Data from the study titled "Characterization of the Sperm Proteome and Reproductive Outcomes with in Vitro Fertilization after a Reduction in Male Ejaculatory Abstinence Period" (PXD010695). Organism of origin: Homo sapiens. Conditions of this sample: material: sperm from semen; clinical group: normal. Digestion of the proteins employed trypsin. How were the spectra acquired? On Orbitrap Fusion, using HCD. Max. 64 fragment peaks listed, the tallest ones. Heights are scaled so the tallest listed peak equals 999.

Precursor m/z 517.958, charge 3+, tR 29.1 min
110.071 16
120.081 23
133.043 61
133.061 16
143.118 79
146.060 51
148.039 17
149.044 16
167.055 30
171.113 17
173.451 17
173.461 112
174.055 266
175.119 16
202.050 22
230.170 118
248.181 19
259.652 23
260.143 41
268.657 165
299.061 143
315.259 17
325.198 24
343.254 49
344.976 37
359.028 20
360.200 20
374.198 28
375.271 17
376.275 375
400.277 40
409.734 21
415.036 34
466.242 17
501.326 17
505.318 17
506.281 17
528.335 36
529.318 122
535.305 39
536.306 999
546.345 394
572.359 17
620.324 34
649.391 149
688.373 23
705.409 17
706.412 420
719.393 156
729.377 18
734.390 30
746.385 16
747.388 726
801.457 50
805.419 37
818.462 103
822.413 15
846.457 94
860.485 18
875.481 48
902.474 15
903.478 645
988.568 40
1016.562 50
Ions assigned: [(133.043, "immonium C(cam)"), (143.118, "GL-CO internal"), (171.113, "GL internal"), (230.170, "cleaved tag"), (260.143, "y2-NH3 2+"), (268.657, "y2 2+"), (315.259, "a1"), (325.198, "y3 2+"), (343.254, "b1"), (376.275, "y1"), (400.277, "b2"), (501.326, "a3"), (529.318, "b3"), (536.306, "y2"), (649.391, "y3"), (706.412, "y4"), (719.393, "a4"), (729.377, "b4-H2O"), (747.388, "b4"), (818.462, "a5"), (846.457, "b5"), (875.481, "a6"), (903.478, "b6"), (988.568, "a7"), (1016.562, "b7")]
Match: [TMT6plex]-LGEW[Dioxidation]VGLC[Carbamidomethyl]K[TMT6plex] - 90%
Modifications: a TMT 6/10/11-plex tag on the N-terminus, dioxidation on W4, carbamidomethylation on C8 and a TMT 6/10/11-plex tag on K9
Matched intensity: 72%
Bond coverage: 8 of 8
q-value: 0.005
Protein match: Small ribosomal subunit protein eS12 (RPS12, P25398)
Species: Homo sapiens
Measured neutral mass: 1550.852 Da
Residues the ladder does not order: none